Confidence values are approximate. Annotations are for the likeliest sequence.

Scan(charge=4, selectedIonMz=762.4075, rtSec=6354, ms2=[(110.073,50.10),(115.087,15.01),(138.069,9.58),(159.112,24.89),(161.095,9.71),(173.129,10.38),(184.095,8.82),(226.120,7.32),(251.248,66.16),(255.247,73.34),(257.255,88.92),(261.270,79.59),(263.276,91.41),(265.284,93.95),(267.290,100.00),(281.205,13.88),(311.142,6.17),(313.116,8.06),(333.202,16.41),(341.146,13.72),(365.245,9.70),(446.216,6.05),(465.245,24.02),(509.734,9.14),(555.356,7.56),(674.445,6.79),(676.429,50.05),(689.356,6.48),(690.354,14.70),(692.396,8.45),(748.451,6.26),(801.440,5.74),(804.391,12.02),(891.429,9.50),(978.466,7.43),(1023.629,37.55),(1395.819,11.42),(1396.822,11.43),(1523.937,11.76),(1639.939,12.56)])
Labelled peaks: imm H = 110.073 | b1+ = 465.245 | y3+ = 676.429 | b3+ = 690.354 | b4+ = 804.391 | b5+ = 891.429 | b6+ = 978.466 | y6+ = 1023.629 | y10+ = 1395.819 | y10+ isotope = 1396.822
Sequence: [+304.2071]-C[+57.0215]PQNSSGETVTSVTSLAPLHPQK[+304.2071], strong, 90%
Modified residues: a TMTpro tag on the N-terminus, carbamidomethylation on C1 and a TMTpro tag on K23 | Molecular formula: C118[13C]14H218N32[15N]4O43S | Monoisotopic mass: 3045.6050 Da | Bonds covered: 8 of 22 | From protein: V-set and transmembrane domain-containing protein 4 (Vstm4, A0A8C2LEX0) | Protein positions: 218-240 | Protein's organism: Cricetulus griseus | Order not shown by the fragments: P2-Q3, G7-V13, T14-A17, P18-H20, P21-K23

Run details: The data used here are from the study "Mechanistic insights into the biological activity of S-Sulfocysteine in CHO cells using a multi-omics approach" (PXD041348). Organism(s): Cricetulus griseus. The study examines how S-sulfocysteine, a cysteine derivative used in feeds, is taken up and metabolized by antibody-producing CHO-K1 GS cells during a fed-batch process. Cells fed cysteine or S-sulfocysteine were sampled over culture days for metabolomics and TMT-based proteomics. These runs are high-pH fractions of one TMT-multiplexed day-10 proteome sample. Sample details: run type: fraction series; strain: CHO-K1 GS; material: cells; extract: tryptic peptides, high pH reversed-phase fraction; fraction: fraction 3. Protein cleavage by trypsin. For these measurements the instrument was timsTOF Pro.